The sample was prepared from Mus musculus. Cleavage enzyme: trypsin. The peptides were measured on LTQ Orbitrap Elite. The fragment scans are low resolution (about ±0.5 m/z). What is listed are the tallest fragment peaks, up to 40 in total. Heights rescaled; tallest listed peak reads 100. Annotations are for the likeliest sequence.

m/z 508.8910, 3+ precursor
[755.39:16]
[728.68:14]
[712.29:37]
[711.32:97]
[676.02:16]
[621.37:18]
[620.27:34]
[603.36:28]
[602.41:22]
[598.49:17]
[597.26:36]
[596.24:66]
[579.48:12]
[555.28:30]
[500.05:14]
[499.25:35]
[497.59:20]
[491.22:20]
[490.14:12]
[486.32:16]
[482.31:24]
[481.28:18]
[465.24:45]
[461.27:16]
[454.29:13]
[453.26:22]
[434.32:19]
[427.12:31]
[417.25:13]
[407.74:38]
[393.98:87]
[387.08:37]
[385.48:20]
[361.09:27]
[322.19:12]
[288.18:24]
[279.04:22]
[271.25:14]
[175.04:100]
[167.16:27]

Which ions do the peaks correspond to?
ion	m/z
y1	175.04
y2	322.19
y3	482.31
y4	596.24
y5	711.32
y6 2+	453.26
b2	271.25
b3	434.32
b4	620.27
b5 2+	407.74
b6 2+	465.24
b9 2+	676.02
b3-NH3	417.25
b4-NH3	603.36
b8 2+ or b4-H2O	602.41
b4 13C	621.37
y5 13C	712.29

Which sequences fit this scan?
NRYWH[+57.0215]DNC[+57.0215]FR
Chance of being right: 90%
Not ruled out: nothing close

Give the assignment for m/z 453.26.
Peak at m/z 453.26, assigned y6 2+: the last 6 residues (HDNCFR), charge 2+.

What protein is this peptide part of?
Four and a half LIM domains protein 1 (Fhl1, P97447), residues 58 to 67.